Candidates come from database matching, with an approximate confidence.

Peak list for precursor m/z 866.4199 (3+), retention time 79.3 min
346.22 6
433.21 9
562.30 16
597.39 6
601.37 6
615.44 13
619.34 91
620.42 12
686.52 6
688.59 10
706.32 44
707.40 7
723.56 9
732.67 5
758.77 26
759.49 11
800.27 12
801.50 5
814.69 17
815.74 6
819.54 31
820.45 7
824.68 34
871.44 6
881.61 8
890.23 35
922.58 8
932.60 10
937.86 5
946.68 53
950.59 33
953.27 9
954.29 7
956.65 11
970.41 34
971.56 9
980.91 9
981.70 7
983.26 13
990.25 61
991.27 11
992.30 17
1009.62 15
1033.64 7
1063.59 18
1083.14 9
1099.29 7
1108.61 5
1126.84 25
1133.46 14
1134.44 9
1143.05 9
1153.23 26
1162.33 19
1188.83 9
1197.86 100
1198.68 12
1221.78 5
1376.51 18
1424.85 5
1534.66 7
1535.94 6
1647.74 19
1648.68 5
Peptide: AEISDVANAVYDGASAIMLSGESAAGK [very high, 99%]
Monoisotopic mass: 2596.2327 Da | Matched intensity: 87% | Cleavages seen: 18 of 26 | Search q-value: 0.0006 | Species: Butyrivibrio fibrisolvens | Order not fixed by the main ion series: A1-S4, D5-V6, D12-A14, S15-A16, G26-K27
Fragment ions: 346.22 [y4] | 433.21 [y5] | 562.30 [y6] | 597.39 [b6-H2O] | 601.37 [y7-H2O] | 615.44 [b6] | 619.34 [y7] | 620.42 [y7 M+1] | 686.52 [b7] | 706.32 [y8] | 707.40 [y8 M+1] | 723.56 [b15-H2O++] | 758.77 [b16-H2O++] | 800.27 [b8] | 814.69 [y17++] | 819.54 [y9] | 820.45 [y9 M+1] | 824.68 [b17++] | 871.44 [b9] | 890.23 [b18++] | 932.60 [y10-H2O] | 946.68 [b19++] | 950.59 [y10] | 956.65 [y20++] | 970.41 [b10] | 971.56 [b10 M+1] | 980.91 [b20-H2O++] | 983.26 [y21-H2O++] | 990.25 [b20++] | 992.30 [y21++] | 1009.62 [b21-H2O++] | 1063.59 [y11] | 1083.14 [b22++] | 1099.29 [y23++] | 1126.84 [b23++] | 1133.46 [b11] | 1153.23 [b24-H2O++] | 1162.33 [b24++] | 1188.83 [b25-H2O++] | 1197.86 [b25++] | 1221.78 [y13] | 1376.51 [b14] | 1534.66 [b16] | 1647.74 [b17] | 1648.68 [b17 M+1]

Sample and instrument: Sample details: medium: YCFA medium. Proteins were digested with trypsin. Fragmented using CID. Expect fragment mass errors of up to 0.5 m/z.